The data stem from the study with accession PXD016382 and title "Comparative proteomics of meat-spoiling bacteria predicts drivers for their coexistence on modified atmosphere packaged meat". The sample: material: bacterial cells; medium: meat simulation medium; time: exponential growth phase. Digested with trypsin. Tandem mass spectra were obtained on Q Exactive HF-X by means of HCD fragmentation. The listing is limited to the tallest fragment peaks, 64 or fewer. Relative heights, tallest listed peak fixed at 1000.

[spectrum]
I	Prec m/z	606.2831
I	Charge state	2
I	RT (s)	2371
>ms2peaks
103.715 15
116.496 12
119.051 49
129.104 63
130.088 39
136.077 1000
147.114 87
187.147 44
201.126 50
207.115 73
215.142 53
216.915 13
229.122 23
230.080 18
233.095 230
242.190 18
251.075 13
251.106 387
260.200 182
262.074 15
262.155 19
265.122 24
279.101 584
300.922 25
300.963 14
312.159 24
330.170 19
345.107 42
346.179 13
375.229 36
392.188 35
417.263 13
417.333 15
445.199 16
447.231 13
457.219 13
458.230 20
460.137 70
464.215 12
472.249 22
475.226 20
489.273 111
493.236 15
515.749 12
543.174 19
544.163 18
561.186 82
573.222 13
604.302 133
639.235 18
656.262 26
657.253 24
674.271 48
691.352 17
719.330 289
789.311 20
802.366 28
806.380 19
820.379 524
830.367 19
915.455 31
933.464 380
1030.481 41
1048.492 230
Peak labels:
m/z 147.114: y_1 +K
m/z 260.200: y_2 +L
m/z 375.229: y_3 +D
m/z 489.273: y_4 +N
m/z 604.302: y_5 +D
m/z 719.330: y_6 +D
m/z 820.379: y_7 +T
m/z 933.464: y_8 +L
m/z 1048.492: y_9 +D
m/z 279.101: b_2 +YD
m/z 392.188: b_3 +L
m/z 493.236: b_4 +T
m/z 129.104: y_1-H2O
m/z 130.088: y_1-NH3
m/z 242.190: y_2-H2O
m/z 472.249: y_4-NH3
m/z 802.366: y_7-H2O
m/z 915.455: y_8-H2O
m/z 458.230: y_8-H2O(2+)
m/z 1030.481: y_9-H2O
m/z 515.749: y_9-H2O(2+)
m/z 475.226: b_4-H2O
m/z 251.106: a_2
m/z 187.147: int(LT-CO)
m/z 201.126: int(DL-CO)
m/z 215.142: int(LT)
m/z 229.122: int(DL)
m/z 230.080: int(DN)
m/z 312.159: int(DLT-H2O)
m/z 330.170: int(DLT)
m/z 345.107: int(DDN)
m/z 445.199: int(DLTD)
m/z 460.137: int(DDND)
m/z 136.077: Imm-Y
Rank 1: YDLTDDNDLK (high)
PTMs: none
Error: +13.4 ppm
Explained intensity: 84%
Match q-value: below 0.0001